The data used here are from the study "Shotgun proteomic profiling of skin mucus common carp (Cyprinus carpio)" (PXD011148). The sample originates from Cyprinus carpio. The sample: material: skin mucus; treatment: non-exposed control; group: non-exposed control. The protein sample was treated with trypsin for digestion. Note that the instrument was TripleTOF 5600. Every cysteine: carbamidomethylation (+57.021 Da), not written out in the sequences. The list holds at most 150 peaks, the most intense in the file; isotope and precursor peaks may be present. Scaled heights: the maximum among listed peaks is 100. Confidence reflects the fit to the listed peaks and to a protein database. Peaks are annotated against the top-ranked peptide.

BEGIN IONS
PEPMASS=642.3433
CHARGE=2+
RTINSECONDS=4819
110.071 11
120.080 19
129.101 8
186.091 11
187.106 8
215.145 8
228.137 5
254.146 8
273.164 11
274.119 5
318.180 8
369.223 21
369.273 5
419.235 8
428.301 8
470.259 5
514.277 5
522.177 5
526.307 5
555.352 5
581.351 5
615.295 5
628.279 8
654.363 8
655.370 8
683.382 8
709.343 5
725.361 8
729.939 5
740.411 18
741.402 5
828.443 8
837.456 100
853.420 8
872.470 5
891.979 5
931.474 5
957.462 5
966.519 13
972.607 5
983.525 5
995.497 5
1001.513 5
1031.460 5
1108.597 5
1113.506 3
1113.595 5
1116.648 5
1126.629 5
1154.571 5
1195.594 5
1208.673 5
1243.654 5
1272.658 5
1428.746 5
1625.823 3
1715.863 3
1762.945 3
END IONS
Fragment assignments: 683.382 [y5], 740.411 [y6], 837.456 [y7], 419.235 [y7++], 966.519 [y8], 318.180 [b3], 120.080 [immonium F]
Candidate: GIFEPGFITFR (high)
Modified residues: none; Precursor error: +0.8 ppm; Explained intensity: 36%; Bonds covered: 4 of 10; Neutral mass: 1282.672 Da